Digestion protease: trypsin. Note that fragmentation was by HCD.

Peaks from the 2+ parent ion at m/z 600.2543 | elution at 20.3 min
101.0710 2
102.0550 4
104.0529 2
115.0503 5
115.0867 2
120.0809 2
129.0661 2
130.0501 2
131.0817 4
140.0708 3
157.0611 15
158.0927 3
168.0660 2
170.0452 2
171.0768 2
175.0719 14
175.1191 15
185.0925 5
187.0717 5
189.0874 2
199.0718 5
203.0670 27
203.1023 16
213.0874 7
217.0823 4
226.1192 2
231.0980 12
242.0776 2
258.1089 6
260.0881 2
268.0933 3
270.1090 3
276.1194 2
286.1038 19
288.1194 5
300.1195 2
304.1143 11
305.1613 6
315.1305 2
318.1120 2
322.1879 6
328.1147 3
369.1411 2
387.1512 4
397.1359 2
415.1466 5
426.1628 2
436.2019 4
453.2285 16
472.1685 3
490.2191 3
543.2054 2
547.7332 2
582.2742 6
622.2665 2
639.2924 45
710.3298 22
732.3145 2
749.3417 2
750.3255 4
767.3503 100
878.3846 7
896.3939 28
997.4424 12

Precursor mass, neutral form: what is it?
It is 1198.494 Da, since (m/z − 1.00728) × 2 gives that value.

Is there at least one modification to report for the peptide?
None.

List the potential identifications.
SDTEGAGEMFR [confident, 99%]

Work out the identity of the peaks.
101.0710  int GA-CO
102.0550  imm(E)
104.0529  imm(M)
120.0809  imm(F)
129.0661  int GA
158.0927  y_1-NH3
175.0719  a_2
175.1191  y_1
187.0717  int EG
189.0874  int DT-CO
199.0718  int DT-H2O
203.0670  b_2
203.1023  int TE-CO
213.0874  int TE-H2O
217.0823  int DT
231.0980  int TE
258.1089  int EGA
270.1090  int TEG-H2O
276.1194  a_3
286.1038  b_3-H2O
288.1194  int TEG
304.1143  b_3
305.1613  y_2-NH3
315.1305  int EGAG
318.1120  int GEM
322.1879  y_2
415.1466  b_4-H2O
436.2019  y_3-NH3
453.2285  y_3
472.1685  b_5-H2O
490.2191  y_9-H2O++
543.2054  b_6-H2O
547.7332  y_10-H2O++
582.2742  y_4
622.2665  y_5-NH3
639.2924  y_5
710.3298  y_6
749.3417  y_7-H2O
750.3255  y_7-NH3
767.3503  y_7
878.3846  y_8-H2O
896.3939  y_8
997.4424  y_9

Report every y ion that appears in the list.
y1, y2, y3, y4, y5, y6, y7, y8 and y9.

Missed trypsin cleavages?
No, none.

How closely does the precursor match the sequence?
A theoretical m/z of 600.2535 puts the error at +1.3 ppm.